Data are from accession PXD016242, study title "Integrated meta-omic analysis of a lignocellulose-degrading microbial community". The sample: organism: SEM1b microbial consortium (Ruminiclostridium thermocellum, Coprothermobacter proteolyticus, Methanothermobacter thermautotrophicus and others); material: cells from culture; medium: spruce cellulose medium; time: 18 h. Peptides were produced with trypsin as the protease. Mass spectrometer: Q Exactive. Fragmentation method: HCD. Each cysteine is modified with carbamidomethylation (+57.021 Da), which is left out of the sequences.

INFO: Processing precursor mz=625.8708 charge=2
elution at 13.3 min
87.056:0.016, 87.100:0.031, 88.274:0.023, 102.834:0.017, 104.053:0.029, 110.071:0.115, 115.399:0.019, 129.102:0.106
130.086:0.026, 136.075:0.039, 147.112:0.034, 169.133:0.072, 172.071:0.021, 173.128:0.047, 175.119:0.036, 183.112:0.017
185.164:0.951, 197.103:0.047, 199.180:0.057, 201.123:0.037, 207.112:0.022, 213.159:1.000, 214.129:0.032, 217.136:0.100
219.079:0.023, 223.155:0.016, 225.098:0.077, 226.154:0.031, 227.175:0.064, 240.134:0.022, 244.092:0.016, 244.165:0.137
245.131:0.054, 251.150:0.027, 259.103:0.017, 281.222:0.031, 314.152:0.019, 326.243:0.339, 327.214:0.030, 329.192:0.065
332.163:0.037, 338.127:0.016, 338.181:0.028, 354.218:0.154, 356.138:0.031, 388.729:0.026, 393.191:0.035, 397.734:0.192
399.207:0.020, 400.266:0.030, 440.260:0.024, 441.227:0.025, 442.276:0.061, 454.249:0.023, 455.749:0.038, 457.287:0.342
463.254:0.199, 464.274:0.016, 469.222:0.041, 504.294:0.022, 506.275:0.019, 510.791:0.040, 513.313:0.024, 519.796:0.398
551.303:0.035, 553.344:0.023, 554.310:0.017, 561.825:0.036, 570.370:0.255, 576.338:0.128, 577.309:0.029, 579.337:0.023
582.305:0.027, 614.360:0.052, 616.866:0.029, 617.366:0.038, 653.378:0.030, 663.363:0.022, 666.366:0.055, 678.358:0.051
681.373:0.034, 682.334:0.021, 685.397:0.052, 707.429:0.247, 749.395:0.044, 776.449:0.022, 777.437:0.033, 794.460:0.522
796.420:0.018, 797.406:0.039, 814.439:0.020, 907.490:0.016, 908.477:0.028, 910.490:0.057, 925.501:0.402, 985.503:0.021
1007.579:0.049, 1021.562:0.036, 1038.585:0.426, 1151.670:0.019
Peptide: VILMSHLGRPK, probability 99%
Chemical formula: C56H99N17O13S; Error: -4.7 ppm; Matched intensity: 84%; Neutral mass: 1249.727 Da; Residues whose order the peaks leave open: none
Annotated peaks:
Imm-M 104.053
Imm-H 110.071
y_1-H2O 129.102
y_1-NH3 130.086
y_1 147.112
a_2 185.164
SH-CO internal 197.103
IL-CO internal 199.180
b_2 213.159
GR internal 214.129
LM-CO internal 217.136
MS internal 219.079
HL-CO internal 223.155
SH internal 225.098
y_2-H2O 226.154
IL internal 227.175
y_2 244.165
LM internal 245.131
HL internal 251.150
LMS-H2O internal 314.152
b_3 326.243
LGR internal 327.214
LMS internal 332.163
MSH-H2O internal 338.127
SHL internal 338.181
y_6++ 354.218
MSH internal 356.138
b_7-H2O++ 388.729
b_7++ 397.734
y_3 400.266
y_4-NH3 440.260
y_8-H2O++ 454.249
b_4 457.287
y_8++ 463.254
HLGR internal 464.274
LMSH internal 469.222
b_9++ 504.294
y_9-H2O++ 510.791
y_9++ 519.796
y_5-NH3 553.344
y_5 570.370
y_10++ 576.338
p-H2O++ 616.866
p-H2O++ iso1 617.366
a_6 653.378
b_6-H2O 663.363
b_6 681.373
y_6 707.429
b_7-H2O 776.449
y_7-NH3 777.437
b_7 794.460
y_8-H2O 907.490
y_8-NH3 908.477
y_8 925.501
b_9 1007.579
y_9-NH3 1021.562
y_9 1038.585
y_10 1151.670
Apparently also in the isolation window: LSGNEATAIAM(+15.99)R, charge 2, m/z 625.31; its peaks: y_1 175.119, b_2 201.123, y_3 393.191, y_4 506.275, y_5 577.309, y_6 678.358, y_7 749.395